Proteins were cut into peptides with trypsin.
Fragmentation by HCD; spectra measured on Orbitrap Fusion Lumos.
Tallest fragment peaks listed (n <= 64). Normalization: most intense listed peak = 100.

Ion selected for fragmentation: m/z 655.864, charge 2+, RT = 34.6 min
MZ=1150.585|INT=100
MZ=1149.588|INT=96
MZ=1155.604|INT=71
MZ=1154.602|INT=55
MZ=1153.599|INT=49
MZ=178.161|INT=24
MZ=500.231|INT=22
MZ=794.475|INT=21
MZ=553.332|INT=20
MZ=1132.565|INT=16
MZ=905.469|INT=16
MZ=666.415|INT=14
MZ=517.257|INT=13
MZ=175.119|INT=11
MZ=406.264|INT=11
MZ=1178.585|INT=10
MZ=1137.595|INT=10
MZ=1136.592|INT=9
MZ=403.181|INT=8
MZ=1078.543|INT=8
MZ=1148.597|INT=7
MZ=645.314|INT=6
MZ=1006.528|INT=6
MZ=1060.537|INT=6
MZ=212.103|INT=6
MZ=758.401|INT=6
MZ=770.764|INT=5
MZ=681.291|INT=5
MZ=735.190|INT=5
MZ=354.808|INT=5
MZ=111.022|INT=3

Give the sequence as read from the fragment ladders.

Precursor m/z 655.864 at 2+ works out to 1309.713 Da neutral mass.

y-ion series, C-terminus onward, starting at 19.018 (water plus a proton):
y1 175.119: +156.101 = R
y 517.257: +342.138 = a gap, not read here
y 645.314: +128.057 = Q
y 758.401: +113.087 = L/I
y 905.469: +147.068 = F
What is left from the last y ion to MH+: 405.25 = T with the terminal +304.21

b ions: N-terminus first, starting mass one proton (1.007):
b1 406.264: +405.257 = T with the terminal +304.21
b2 553.332: +147.068 = F
b3 666.415: +113.083 = L/I
b4 794.475: +128.060 = Q

Result: (tmtpro)-TFLQ<342.138>R, incomplete where a mass is shown. Any L could be I.

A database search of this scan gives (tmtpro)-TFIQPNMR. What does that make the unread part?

PNM accounts for the 342.138 gap (calc. 342.136).
Calculated mass 1309.714 Da; observed 1309.713 Da.

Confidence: confident
Assigned peaks:
  175.119 y1 +R
  517.257 y4 +PNM
  645.314 y5 +Q
  758.401 y6 +I
  905.469 y7 +F
  406.264 b1 +(tmtpro)-T
  553.332 b2 +F
  666.415 b3 +I
  794.475 b4 +Q
  403.181 y3-NH3
  500.231 y4-NH3